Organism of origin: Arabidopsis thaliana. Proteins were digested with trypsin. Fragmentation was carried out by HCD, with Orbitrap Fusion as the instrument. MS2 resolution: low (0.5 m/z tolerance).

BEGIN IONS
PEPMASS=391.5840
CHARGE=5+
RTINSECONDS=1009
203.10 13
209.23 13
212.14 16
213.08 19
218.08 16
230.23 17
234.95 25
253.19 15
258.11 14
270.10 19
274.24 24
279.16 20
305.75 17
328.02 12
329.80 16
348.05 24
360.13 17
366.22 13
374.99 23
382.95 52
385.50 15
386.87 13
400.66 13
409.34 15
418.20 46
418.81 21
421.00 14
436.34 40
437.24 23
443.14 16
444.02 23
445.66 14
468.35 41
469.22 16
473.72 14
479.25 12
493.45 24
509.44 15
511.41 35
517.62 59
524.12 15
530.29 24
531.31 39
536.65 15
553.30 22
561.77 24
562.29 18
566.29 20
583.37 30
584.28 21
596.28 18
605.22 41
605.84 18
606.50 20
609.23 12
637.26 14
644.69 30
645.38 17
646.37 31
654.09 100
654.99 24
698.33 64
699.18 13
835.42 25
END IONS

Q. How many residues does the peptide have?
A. Residues: 18.

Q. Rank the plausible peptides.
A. ETTSTKPSTGEHDDGHVR [confident]

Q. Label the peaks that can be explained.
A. y2 (274.24), y4 (468.35), y5 (583.37), y6 (698.33), y7 (835.42), y7++ (418.20), y9++ (511.41), y10++ (561.77), y11++ (605.22), y12++ (654.09), y12+++ (436.34), y5-NH3 (566.29), b2-H2O (213.08), a2 (203.10), y4 M+1 (469.22), y6 M+1 (699.18)

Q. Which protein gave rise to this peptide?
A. AT5G66420 protein (At5g66420, Q9FJZ7), residues 441 to 458 (not unique: other genes encoding it, 3).